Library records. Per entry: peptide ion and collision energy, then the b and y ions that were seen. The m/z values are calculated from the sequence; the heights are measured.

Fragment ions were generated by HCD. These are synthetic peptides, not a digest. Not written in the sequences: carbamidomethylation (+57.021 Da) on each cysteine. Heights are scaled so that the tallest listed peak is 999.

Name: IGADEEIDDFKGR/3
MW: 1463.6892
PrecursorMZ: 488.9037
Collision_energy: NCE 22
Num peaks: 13
171.113 158 b2
232.140 13 y2
242.150 39 b3
254.156 53 y4++
311.669 26 y5++
357.177 26 b4
425.725 26 y7++
490.246 39 y8++
554.767 79 y9++
612.281 145 y10++
647.799 342 y11++
676.310 999 y12++
737.358 26 y6

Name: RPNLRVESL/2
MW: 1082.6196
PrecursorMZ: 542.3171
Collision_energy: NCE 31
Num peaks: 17
132.102 150 y1
219.134 380 y2
254.161 70 b2
302.177 30 y5++
319.198 250 b5++
348.177 30 y3
368.204 60 b3
368.732 30 b6++
433.254 679 b7++
447.245 60 y4
464.267 200 y8++
476.770 390 b8++
481.288 70 b4
603.346 90 y5
716.430 70 y6
830.473 130 y7
927.526 999 y8

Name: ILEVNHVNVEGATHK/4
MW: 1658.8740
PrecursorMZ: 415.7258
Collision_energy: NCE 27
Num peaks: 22
147.113 353 y1
227.175 294 b2
257.143 118 y5++
284.172 176 y2
356.218 59 b3
371.198 29 y7++
385.219 147 y3
428.220 29 y8++
456.257 88 y4
460.253 118 b8++
478.576 29 y13+++
513.278 999 y5
516.271 206 y14+++
546.283 176 y10++
603.305 294 y11++
642.321 441 y6
652.839 470 y12++
717.360 323 y13++
741.389 118 y7
855.432 147 y8
919.500 59 b8
954.500 59 y9

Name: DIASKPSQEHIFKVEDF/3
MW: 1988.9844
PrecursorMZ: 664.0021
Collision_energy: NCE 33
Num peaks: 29
166.086 569 y1
229.118 999 b2
281.113 320 y2
300.155 300 b3
387.187 80 b4
410.156 50 y3
449.239 20 y7++
509.224 40 y4
517.769 70 y8++
547.267 190 b10++
582.290 60 y9++
603.809 50 b11++
637.319 160 y5
646.320 50 y10++
689.836 50 y11++
738.362 430 y12++
741.391 100 b13++
784.388 150 y6
790.925 20 b14++
802.409 70 y13++
845.925 90 y14++
855.446 20 b15++
881.444 160 y15++
897.472 70 y7
912.960 10 b16++
956.468 60 b9
1034.531 40 y8
1093.527 10 b10
1163.573 20 y9

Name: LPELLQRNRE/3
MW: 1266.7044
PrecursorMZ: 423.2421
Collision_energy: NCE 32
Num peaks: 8
211.144 20 b2
340.187 60 b3
351.686 10 y5++
408.228 60 y6++
418.204 30 y3
464.770 559 y7++
529.291 819 y8++
577.817 999 y9++

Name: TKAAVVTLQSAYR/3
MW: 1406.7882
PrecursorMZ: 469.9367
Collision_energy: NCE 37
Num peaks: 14
175.119 559 y1
230.150 120 b2
301.187 60 b3
338.182 220 y2
372.224 110 b4
409.219 250 y3
471.293 360 b5
496.251 999 y4
570.361 170 b6
624.310 929 y5
671.409 190 b7
737.394 270 y6
838.442 190 y7
937.510 20 y8

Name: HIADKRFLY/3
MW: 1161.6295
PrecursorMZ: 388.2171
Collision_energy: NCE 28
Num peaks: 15
182.081 999 y1
251.150 602 b2
295.165 63 y2
322.187 63 b3
361.209 222 b6++
363.719 634 y5++
434.743 254 b7++
437.214 555 b4
456.751 254 y7++
491.285 729 b8++
513.293 301 y8++
598.335 111 y4
726.430 48 y5
841.457 48 y6
912.494 32 y7

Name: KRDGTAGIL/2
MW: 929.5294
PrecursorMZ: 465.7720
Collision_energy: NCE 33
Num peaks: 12
132.102 230 y1
245.186 50 y2
285.203 20 b2
315.172 20 b6++
343.683 140 b7++
400.230 210 b3
457.252 20 b4
558.299 30 b5
629.337 110 b6
686.358 999 b7
799.442 240 b8
802.442 20 y8